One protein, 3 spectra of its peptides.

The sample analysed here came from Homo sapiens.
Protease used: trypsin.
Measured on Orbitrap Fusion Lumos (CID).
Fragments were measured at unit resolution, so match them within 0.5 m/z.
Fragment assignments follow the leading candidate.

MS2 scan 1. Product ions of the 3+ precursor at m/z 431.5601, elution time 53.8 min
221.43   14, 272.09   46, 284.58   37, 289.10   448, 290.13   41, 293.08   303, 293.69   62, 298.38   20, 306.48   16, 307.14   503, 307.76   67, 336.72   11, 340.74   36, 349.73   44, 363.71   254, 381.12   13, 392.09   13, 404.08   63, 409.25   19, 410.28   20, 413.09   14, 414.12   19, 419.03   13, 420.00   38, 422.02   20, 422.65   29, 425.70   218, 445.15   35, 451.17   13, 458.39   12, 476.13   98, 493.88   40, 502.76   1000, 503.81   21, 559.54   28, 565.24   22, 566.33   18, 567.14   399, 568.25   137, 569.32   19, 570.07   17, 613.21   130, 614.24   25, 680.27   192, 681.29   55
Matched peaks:
289.10,y2 +NR
404.08,y3 +D
567.14,y4 +Y
680.27,y5 +I
340.74,y5^2
476.13,b2 +(tmtpro)-NG
613.21,b3 +H
307.14,b3^2
363.71,b4^2 +I
445.15,b5^2 +Y
502.76,b6^2 +D
272.09,y2-NH3
425.70,p-H2O^3
568.25,y4+i
614.24,b3+i
681.29,y5+i
Peptide: (tmtpro)-NGHIYDNR
Certainty: 0.99
Runners-up: none close

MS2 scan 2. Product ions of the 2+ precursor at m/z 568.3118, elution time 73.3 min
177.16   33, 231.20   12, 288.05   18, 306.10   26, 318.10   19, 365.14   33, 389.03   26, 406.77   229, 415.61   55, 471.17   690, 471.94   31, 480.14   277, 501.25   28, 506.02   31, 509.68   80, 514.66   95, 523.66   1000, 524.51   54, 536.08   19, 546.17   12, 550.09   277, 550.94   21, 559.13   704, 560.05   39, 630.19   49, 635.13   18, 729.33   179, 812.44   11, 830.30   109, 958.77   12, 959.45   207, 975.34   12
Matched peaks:
177.16,y2 +SA
306.10,y3 +E
406.77,y4 +T
506.02,y5 +V
501.25,b2 +(tmtpro)-PV
630.19,b3 +E
729.33,b4 +V
830.30,b5 +T
959.45,b6 +E
389.03,y4-H2O
812.44,b5-H2O
559.13,p-H2O^2
Peptide: (tmtpro)-PVEVTESA
Certainty: 0.99
Runners-up: none close

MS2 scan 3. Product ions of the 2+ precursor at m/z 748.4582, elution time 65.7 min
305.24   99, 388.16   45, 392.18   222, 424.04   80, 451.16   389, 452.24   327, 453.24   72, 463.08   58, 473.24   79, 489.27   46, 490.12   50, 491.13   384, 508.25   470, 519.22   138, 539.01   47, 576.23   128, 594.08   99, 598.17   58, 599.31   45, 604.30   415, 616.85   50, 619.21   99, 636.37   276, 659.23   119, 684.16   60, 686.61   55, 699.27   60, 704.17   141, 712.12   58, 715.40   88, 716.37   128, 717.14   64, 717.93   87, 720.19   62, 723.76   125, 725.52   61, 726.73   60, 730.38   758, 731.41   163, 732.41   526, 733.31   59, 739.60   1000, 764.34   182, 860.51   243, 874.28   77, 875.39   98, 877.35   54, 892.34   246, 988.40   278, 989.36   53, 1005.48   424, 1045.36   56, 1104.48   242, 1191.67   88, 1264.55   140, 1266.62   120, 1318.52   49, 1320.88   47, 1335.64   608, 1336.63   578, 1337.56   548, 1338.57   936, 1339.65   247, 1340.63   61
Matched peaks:
451.16,y1 +K(tmtpro)
508.25,y2 +G
636.37,y3 +Q
764.34,y4 +Q
892.34,y5 +Q
1005.48,y6 +L
1104.48,y7 +V
392.18,b1 +(tmtpro)-S
491.13,b2 +V
604.30,b3 +L
732.41,b4 +Q
860.51,b5 +Q
988.40,b6 +Q
1045.36,b7 +G
490.12,y2-H2O
619.21,y3-NH3
875.39,y5-NH3
473.24,b2-H2O
715.40,b4-NH3
463.08,a2
576.23,a3
739.60,p-H2O^2
733.31,b4+i
989.36,b6+i
Peptide: (tmtpro)-SVLQQQGK(tmtpro)
Certainty: 0.99
Runners-up: none close

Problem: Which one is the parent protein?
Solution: UDP-N-acetylglucosamine--peptide N-acetylglucosaminyltransferase 110 kDa subunit (OGT, O15294).

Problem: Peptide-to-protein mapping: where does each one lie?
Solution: SVLQQQGK (369-376), NGHIYDNR (726-733), PVEVTESA (1039-1046).

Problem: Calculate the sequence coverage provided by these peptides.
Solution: Out of 1046 residues, 24; that is 2%.